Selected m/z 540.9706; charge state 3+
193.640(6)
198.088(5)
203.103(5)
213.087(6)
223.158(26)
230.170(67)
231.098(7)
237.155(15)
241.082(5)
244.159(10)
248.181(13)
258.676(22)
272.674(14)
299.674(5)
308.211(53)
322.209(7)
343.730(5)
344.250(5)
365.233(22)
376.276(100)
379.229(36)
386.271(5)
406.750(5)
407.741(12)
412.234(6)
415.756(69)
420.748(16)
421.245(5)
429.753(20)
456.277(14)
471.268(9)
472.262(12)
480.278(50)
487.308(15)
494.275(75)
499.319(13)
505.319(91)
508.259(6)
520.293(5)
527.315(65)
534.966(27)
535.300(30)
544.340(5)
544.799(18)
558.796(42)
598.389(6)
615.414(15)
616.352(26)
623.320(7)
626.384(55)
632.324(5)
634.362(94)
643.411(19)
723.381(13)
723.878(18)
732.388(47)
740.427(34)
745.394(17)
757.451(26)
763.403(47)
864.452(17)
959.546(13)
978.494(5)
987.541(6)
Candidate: [+229.1629]-RSAVNTEEEK[+229.1629]
Confidence: 0.99
Close rivals: none close
Molecular formula: C62[13C]8H119N17[15N]2O24 | Precursor error: +0.9 ppm | Share of listed intensity explained: 70% | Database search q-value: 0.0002 | Source protein: Alpha-mannosidase 2 (MAN2A1, Q16706) | Location: 987-996 | Observed mass: 1619.890 Da | Stretches of unproven order: none
Explained peaks: 193.640 is b1(2+) | 203.103 is int(TE-CO) | 213.087 is int(TE-H2O) | 230.170 is tag ion | 231.098 is int(TE) | 237.155 is b2(2+) | 244.159 is y2-H2O(2+) | 272.674 is b3(2+) | 322.209 is b4(2+) | 376.276 is y1 | 379.229 is b5(2+) | 386.271 is b1 | 420.748 is b6-H2O(2+) | 421.245 is b6-NH3(2+) | 429.753 is b6(2+) | 456.277 is b2-NH3 | 487.308 is y2-H2O | 494.275 is b7(2+) | 505.319 is y2 | 527.315 is b3-NH3 | 534.966 is p-H2O(3+) | 535.300 is p-NH3(3+) | 544.340 is b3 | 558.796 is b8(2+) | 615.414 is a4 | 616.352 is y3-H2O | 623.320 is b9(2+) | 626.384 is b4-NH3 | 634.362 is y3 | 643.411 is b4 | 740.427 is b5-NH3 | 745.394 is y4-H2O | 757.451 is b5 | 763.403 is y4 | 864.452 is y5 | 959.546 is a7 | 978.494 is y6 | 987.541 is b7

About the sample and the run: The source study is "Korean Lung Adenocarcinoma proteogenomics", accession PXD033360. Source species: Homo sapiens. Sample details: material: lung tissue; clinical group: never-smoker lung adenocarcinoma without EGFR or ALK alteration; extract: tryptic peptides, high-pH reversed-phase fraction, global proteome; fraction: 21. The protein sample was treated with trypsin for digestion. Acquisition details: instrument Q Exactive, fragmentation HCD.